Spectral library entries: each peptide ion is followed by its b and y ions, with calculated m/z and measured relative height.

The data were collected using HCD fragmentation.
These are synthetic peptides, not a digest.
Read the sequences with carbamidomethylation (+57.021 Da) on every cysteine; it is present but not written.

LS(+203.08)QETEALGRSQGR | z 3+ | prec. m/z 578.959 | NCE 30
175.119 6 y_1
330.680 4 y_6(2+)
422.741 26 y_8(2+)
447.231 16 y_4
487.262 7 y_9(2+)
537.786 65 y_10(2+)
602.307 64 y_11(2+)
666.337 100 y_12(2+)
844.475 5 y_8

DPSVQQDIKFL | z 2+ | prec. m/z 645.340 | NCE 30
132.102 12 y_1
213.087 49 b_2
279.170 100 y_2
300.119 88 b_3
399.187 16 b_4
407.265 88 y_3
446.250 7 y_7(2+)
520.349 27 y_4
527.246 36 b_5
579.793 9 b_10(2+)
587.827 16 y_10(2+)
635.376 19 y_5
655.305 27 b_6
763.435 18 y_6
770.332 38 b_7
883.416 62 b_8
891.493 54 y_7
990.562 20 y_8
1011.511 9 b_9
1077.594 31 y_9
1158.579 8 b_10

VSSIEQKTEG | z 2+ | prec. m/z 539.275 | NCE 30
187.108 77 b_2
205.082 4 y_2
274.140 15 b_3
306.130 8 y_3
346.167 5 y_6(2+)
387.224 4 b_4
402.709 11 y_7(2+)
434.225 47 y_4
446.225 10 y_8(2+)
489.741 11 y_9(2+)
516.266 9 b_5
562.283 45 y_5
644.325 4 b_6
691.326 100 y_6
804.410 32 y_7
873.468 20 b_8
891.442 78 y_8
978.474 62 y_9

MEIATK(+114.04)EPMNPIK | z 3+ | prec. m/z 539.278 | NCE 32
147.113 15 y_1
260.197 3 y_2
261.090 62 b_2
350.197 14 y_6(2+)
357.250 31 y_3
374.174 11 b_3
445.212 5 b_4
471.293 13 y_4
535.787 9 y_8(2+)
586.311 14 y_9(2+)
602.333 8 y_5
621.829 7 y_10(2+)
678.371 4 y_11(2+)
699.386 100 y_6
742.893 2 y_12(2+)
788.397 1 b_6
828.428 28 y_7
1070.566 6 y_8
1171.614 5 y_9
1242.651 4 y_10